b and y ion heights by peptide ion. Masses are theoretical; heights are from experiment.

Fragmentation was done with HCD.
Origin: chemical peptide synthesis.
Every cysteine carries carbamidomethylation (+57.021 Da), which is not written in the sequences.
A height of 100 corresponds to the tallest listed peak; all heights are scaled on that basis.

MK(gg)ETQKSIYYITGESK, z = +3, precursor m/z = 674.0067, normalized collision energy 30
147.113	17	y1
234.145	44	y2
374.186	20	b2
420.209	28	y4
474.234	28	b7++
503.228	20	b3
521.257	89	y5
530.776	13	b8++
604.276	8	b4
612.308	12	b9++
634.341	64	y6
693.840	14	b10++
732.334	21	b5
750.382	7	b11++
759.396	10	y13++
797.404	83	y7
823.917	32	y14++
860.429	14	b6
944.986	18	y15++
947.461	19	b7
960.467	100	y8
1060.546	12	b8
1073.551	14	y9
1160.583	26	y10
1223.609	8	b9

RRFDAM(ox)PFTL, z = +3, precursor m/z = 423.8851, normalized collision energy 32
132.102	22	y1
233.150	11	y2
288.156	45	b4++
313.210	1	b2
323.675	63	b5++
397.192	100	b6++
445.719	8	b7++
519.253	12	b8++
569.777	2	b9++
575.305	4	b4
646.342	2	b5
793.377	1	b6

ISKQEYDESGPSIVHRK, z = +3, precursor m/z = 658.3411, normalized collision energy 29
147.113	14	y1
201.123	14	b2
220.640	9	y3++
303.214	18	y2
326.716	9	y5++
329.218	9	b3
418.759	55	y7++
440.273	45	y3
447.269	32	y8++
457.277	18	b4
490.785	41	y9++
539.341	55	y4
555.307	32	y10++
586.320	14	b5
612.820	23	y11++
652.425	14	y5
694.352	36	y12++
739.457	27	y6
749.383	9	b6
758.873	64	y13++
822.902	100	y14++
836.510	32	y7
864.410	14	b7
886.950	41	y15++
893.532	32	y8
930.466	55	y16++
980.564	18	y9
993.452	9	b8
1080.484	5	b9
1109.606	9	y10
1137.506	9	b10

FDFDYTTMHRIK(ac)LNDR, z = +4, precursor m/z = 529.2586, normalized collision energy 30
175.119	19	y1
263.103	52	b2
365.212	3	y8+++
442.575	2	y10+++
476.258	8	y11+++
478.785	15	y7++
517.273	2	y4
530.612	33	y12+++
547.315	38	y8++
568.954	23	y13+++
612.835	32	y9++
617.977	59	y14+++
656.320	50	y15+++
663.359	73	y10++
687.378	6	y5
713.883	100	y11++
795.414	80	y12++
852.928	93	y13++

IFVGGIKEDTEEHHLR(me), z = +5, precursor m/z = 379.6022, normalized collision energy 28
189.135	44	y1
220.142	24	y3++
261.160	31	b2
288.672	53	y4++
302.219	47	y2
353.193	12	y5++
417.714	11	y6++
436.549	13	y10+++
439.278	100	y3
468.238	17	y7++
493.251	3	y12+++
512.258	45	y13+++
525.752	10	y8++
545.281	9	y14+++
576.336	28	y4
590.273	26	y9++
654.321	28	y10++
705.379	15	y5
834.422	3	y6
935.469	6	y7
1050.496	7	y8
1179.539	3	y9

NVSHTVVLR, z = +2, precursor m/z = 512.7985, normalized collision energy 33
175.119	20	y1
214.119	23	b2
288.203	4	y2
301.151	3	b3
362.727	27	y6++
387.271	7	y3
406.243	31	y7++
438.210	4	b4
455.777	7	y8++
486.340	21	y4
587.388	61	y5
724.446	33	y6
737.394	2	b7
811.478	100	y7

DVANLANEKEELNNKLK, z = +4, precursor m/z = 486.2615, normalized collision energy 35
147.113	100	y1
215.103	83	b2
260.197	44	y2
286.140	11	b3
388.292	11	y3
477.260	17	y12+++
502.335	11	y4
514.954	11	y13+++
558.325	17	y9++
616.378	22	y5
622.846	11	y10++
679.867	44	y11++
715.386	78	y12++
729.462	11	y6
771.928	39	y13++
828.949	6	y14++
858.504	11	y7
987.547	17	y8

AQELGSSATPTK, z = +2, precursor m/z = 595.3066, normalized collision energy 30
147.113	6	y1
200.103	97	b2
248.160	3	y2
329.146	60	b3
345.213	53	y3
442.230	7	b4
446.261	13	y4
499.251	2	b5
517.298	5	y5
559.788	3	y11++
604.330	14	y6
691.362	19	y7
748.384	98	y8
845.400	2	b9
861.468	59	y9
990.510	100	y10

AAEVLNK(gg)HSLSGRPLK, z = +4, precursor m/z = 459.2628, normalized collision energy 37
143.081	77	b2
147.113	29	y1
260.197	7	y2
272.124	22	b3
329.206	3	y6++
357.250	26	y3
385.748	3	y7++
393.216	5	b10+++
429.264	6	y8++
488.620	3	y12+++
497.793	43	y9++
513.351	3	y4
570.372	32	y5
618.862	36	y10++
657.404	99	y6
661.347	4	b12++
675.884	52	y11++
732.426	51	y12++
770.488	45	y7
781.960	11	y13++
857.520	100	y8
994.579	63	y9
1236.717	3	y10